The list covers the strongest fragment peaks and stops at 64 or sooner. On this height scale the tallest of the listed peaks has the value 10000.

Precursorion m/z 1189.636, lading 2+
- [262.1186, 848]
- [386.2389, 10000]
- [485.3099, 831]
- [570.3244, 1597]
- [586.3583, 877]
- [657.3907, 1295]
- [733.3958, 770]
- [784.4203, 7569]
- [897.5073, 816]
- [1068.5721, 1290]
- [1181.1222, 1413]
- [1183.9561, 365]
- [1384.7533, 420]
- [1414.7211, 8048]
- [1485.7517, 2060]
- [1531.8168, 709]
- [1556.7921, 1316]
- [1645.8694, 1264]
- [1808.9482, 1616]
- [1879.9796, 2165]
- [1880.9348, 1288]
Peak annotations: y4 (386.2389); y6 (586.3583); y7 (657.3907); y14 (1384.7533); y15 (1531.8168); y16 (1645.8694); y17 (1808.9482); y21²⁺ (1068.5721); b6 (570.3244); b7 (733.3958); b18 (1879.9796); precursor-NH3²⁺ (1181.1222); internal NF (262.1186)
Putative peptide: IEAGKAYNFEEAATLLASLPAAK
How sure: fairly confident
Calculated monoisotopic mass: 2377.2529 Da; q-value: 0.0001; From protein: Large ribosomal subunit protein uL1 (rplA, Q88QP4); Position in protein: 15-37; Species: Pseudomonas putida

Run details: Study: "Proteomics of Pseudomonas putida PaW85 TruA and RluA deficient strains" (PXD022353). Sample source (organism): Pseudomonas putida KT2440. Conditions of this sample: strain: PaW85 (KT2440 isogenic); material: whole cells; genotype: wild type; medium: M9 glucose + casamino acids; time: mid-log phase. Proteins were digested with trypsin. Acquired on LTQ Orbitrap XL.